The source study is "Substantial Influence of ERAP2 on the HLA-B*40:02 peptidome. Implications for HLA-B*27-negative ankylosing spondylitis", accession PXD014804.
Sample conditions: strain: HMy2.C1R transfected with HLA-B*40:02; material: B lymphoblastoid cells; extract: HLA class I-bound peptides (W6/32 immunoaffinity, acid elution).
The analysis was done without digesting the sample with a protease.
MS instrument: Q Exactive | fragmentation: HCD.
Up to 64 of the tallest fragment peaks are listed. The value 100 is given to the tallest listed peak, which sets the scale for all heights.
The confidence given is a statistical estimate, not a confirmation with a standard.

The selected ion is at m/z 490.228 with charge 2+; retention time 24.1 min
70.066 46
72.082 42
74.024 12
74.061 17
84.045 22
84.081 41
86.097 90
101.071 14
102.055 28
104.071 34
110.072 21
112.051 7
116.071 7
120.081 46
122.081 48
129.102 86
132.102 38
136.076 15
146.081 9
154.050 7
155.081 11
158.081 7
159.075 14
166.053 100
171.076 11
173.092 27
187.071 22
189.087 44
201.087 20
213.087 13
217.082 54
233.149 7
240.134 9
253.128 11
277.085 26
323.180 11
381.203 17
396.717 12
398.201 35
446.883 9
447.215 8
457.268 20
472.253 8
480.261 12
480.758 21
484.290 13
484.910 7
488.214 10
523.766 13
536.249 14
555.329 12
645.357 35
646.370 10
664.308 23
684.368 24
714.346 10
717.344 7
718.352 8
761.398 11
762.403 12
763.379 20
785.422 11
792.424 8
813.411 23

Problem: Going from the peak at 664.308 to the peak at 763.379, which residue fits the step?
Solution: The interval measures 99.071 and matches valine (V), residue mass 99.068.

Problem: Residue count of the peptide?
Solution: 8 residues.

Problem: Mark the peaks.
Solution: Imm-V at 72.082; Imm-E-H2O at 84.045; Imm-Q at 101.071; Imm-E at 102.055; y1 at 166.053; a2 at 189.087; b2 at 217.082; y4-CH4SO at 472.253; y4 at 536.249; y5 at 664.308; y6 at 763.379

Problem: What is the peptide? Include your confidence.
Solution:
#1 SEVQDRVM(ox) (prob. 0.90)

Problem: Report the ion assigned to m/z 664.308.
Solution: Assignment for m/z 664.308: y5, i.e. the last 5 residues (QDRVM), charge 1+.

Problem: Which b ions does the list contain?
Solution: b2.

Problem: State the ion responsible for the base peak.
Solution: The annotation at m/z 166.053 is y1, which stands for the last residue (M), charge 1+.

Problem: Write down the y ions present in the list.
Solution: y1, y4, y5 and y6.